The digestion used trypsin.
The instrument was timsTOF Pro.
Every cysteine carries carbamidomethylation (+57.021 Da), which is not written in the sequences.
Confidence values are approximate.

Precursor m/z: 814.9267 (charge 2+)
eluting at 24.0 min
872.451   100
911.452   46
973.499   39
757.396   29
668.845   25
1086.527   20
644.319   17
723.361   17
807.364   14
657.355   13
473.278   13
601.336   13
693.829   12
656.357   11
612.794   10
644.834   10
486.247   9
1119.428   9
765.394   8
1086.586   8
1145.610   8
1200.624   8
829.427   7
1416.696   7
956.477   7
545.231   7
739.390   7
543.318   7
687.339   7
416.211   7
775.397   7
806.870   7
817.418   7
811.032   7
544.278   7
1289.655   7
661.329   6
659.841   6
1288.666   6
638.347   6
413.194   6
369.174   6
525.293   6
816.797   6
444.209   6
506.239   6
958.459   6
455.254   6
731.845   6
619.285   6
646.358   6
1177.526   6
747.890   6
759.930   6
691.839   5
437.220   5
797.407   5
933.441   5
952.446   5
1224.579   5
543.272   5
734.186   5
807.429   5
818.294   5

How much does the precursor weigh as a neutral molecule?
1627.839 Da, found by subtracting 1.00728 from the m/z and multiplying the difference by 2.

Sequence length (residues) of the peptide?
16 residues.

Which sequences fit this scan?
VIESGGLTPSSQLQGR (high, 99%)

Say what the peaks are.
473.278 [y(4)], 601.336 [y(5)], 775.397 [y(7)], 872.451 [y(8)], 973.499 [y(9)], 1086.586 [y(10)], 1200.624 [y(12)], 1416.696 [y(14)], 765.394 [y(15)(2+)], 486.247 [b(5)], 543.272 [b(6)], 656.357 [b(7)], 757.396 [b(8)], 956.477 [y(9)-17], 638.347 [b(7)-18], 739.390 [b(8)-18], 416.211 [SSQL internal]

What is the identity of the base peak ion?
The peak at m/z 872.451 is the ion y(8), which here means the last 8 residues (PSSQLQGR), charge 1+.

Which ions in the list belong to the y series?
y4, y5, y7, y8, y9, y10, y12, y14 and y15.

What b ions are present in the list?
b5, b6, b7 and b8.